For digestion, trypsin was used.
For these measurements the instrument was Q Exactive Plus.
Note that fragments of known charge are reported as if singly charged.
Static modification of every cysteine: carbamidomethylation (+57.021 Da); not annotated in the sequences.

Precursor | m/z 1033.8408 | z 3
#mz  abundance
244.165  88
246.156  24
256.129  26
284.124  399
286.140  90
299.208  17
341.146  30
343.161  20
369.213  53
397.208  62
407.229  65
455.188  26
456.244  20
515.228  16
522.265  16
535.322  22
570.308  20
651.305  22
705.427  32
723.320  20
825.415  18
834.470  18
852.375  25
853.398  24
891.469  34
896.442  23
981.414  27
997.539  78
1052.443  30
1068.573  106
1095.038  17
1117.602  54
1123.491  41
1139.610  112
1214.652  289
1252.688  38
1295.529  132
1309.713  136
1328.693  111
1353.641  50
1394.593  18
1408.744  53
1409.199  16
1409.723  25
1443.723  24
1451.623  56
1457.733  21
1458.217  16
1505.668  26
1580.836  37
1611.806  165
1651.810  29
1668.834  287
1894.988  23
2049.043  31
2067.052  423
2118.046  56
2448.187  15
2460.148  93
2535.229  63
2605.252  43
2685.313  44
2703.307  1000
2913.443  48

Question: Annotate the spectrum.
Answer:
mz,ion
244.165,y2 +PK
407.229,y3 +Y
535.322,y4 +K
705.427,y5 +K(ac)
834.470,y6 +E
997.539,y7 +Y
1068.573,y8 +A
1139.610,y9 +A
570.308,y9++
1252.688,y10 +L
1309.713,y11 +G
1580.836,y14 +GDV
2118.046,y19
1095.038,y20++ +A
2448.187,y22 +MQ
2535.229,y23 +S
2703.307,y25 +PA
2913.443,y27 +PL
284.124,b3 +DAP
397.208,b4 +L
2685.313,y25-H2O
256.129,a3
369.213,a4
299.208,int(K(ac)K)
343.161,int(AGDV)
515.228,int(PASMQ)

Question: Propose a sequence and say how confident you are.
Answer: DAPLPASMQAHEEAAGDVGLAAYEK(ac)KYPK
Posterior probability: 0.85
Close rivals: none of these (confidence 0.15)

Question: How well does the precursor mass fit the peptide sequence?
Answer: Against the calculated m/z of 1033.8412, the error is -0.4 ppm.

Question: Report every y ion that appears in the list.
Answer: y2, y3, y4, y5, y6, y7, y8, y9, y10, y11, y14, y19, y20, y22, y23, y25 and y27.